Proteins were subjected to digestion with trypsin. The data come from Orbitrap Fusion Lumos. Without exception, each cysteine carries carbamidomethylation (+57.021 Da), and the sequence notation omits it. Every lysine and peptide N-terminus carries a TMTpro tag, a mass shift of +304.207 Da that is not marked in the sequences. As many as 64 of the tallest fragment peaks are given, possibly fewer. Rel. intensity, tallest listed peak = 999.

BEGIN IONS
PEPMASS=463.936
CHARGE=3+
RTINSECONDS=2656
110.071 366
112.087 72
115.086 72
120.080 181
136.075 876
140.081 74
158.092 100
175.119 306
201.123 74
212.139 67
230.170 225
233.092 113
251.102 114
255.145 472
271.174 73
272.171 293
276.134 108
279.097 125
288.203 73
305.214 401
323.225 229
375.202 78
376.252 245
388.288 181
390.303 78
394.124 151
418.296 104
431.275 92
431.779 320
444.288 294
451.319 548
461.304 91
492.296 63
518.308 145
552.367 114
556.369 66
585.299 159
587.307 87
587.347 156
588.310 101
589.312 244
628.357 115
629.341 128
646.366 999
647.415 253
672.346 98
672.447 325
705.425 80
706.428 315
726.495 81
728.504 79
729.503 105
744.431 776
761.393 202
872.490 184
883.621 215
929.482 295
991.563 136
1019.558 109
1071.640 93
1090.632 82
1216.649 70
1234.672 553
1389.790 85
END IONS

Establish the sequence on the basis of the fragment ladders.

The neutral mass of the precursor (m/z 463.936, 3+) is 1388.786 Da.

In the y series, reading runs from the C-terminus and begins at water plus a proton (19.018):
y1 175.119: +156.101 = R
y2 272.171: +97.052 = P
y4 518.308: +246.137 = maybe F + V; order not shown
y5 646.366: +128.058 = Q
y6 761.393: +115.027 = possibly D
y8 929.482: +168.089 = maybe A + P; order not shown
MH+ - last y ion: 460.31 = R with the terminal +304.21

b-ion ladder, read starting at the N-terminus, from a single proton (1.007):
b? 744.431: +743.424 = a gap of unknown composition
b? 872.490: +128.059 = Q
b? 1019.558: +147.068 = F
Last b -> MH+ - H2O (whole peptide): 352.22 = a gap of unknown composition

The complement of y 272.171 lies 99.07 from b 1019.558: V

These singly charged ions give only part of the sequence: R<168.089><115.027>QFVPR.

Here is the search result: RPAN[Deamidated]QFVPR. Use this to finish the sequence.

168.089: PA, 168.090 by calculation
115.027: N[Deamidated], 115.027 by calculation
The peptide's calculated mass is 1388.785 Da.

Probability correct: 99%
Annotated peaks: 646.37 -> y5+ | 744.43 -> b4+ | 255.15 -> y2-NH3+ | 305.21 -> tag ion | 175.12 -> y1+ | 929.48 -> y8+ | 272.17 -> y2+ | 761.39 -> y6+ | 872.49 -> b5+ | 120.08 -> imm F | 518.31 -> y4+ | 991.56 -> a6+ | 629.34 -> y5-NH3+ | 1019.56 -> b6+ | 158.09 -> y1-NH3+ | 1389.79 -> precursor+ | 375.20 -> internal QFV | 271.17 -> b2-NH3++ | 112.09 -> imm R-NH3